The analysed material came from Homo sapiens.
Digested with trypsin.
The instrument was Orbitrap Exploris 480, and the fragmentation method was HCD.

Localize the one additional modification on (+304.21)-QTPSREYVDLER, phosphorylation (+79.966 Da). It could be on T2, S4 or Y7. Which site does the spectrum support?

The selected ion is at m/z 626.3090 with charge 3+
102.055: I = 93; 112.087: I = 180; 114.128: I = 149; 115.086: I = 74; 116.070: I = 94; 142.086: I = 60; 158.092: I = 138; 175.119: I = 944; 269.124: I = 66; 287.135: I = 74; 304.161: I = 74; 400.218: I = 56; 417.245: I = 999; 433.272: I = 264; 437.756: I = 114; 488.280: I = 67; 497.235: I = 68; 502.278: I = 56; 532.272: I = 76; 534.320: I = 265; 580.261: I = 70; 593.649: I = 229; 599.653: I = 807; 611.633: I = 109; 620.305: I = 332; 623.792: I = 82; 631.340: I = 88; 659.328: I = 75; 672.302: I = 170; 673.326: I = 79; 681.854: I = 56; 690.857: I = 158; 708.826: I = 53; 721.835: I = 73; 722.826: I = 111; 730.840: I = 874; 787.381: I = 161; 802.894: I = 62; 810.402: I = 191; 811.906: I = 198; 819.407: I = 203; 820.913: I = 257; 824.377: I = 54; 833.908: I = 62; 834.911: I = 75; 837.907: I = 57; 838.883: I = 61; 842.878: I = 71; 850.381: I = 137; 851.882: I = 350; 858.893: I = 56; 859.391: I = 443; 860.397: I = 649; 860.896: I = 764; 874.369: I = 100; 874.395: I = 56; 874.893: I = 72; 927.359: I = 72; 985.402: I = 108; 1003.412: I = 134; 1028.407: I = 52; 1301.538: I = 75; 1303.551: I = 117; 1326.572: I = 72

The modified site is Y7, giving (+304.21)-QTPSREY(+79.97)VDLER. On the basis of b5(2+) at 437.756, y6 at 874.369 and y7 at 1003.412, the site that fits is Y7, not S4. Fits Y7, not T2: b2 at 534.320, y10(2+) at 672.302 and y7 at 1003.412.

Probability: 99%
Ions assigned:
102.055	imm E
112.087	imm R-NH3
158.092	y1-NH3
175.119	y1
287.135	y2-NH3
304.161	y2
400.218	y3-NH3
417.245	y3
433.272	b1
437.756	b5(2+)
502.278	b6(2+)
532.272	y4
534.320	b2
580.261	y8(2+)
593.649	parent-H3PO4(3+)
620.305	parent-H2O(3+)
623.792	b7(2+)
631.340	y5
672.302	y10(2+)
673.326	b8(2+)
721.835	b9-H2O(2+)
722.826	y11(2+)
730.840	b9(2+)
787.381	b10(2+)
874.369	y6
985.402	y7-H2O
1003.412	y7
1326.572	y10-NH3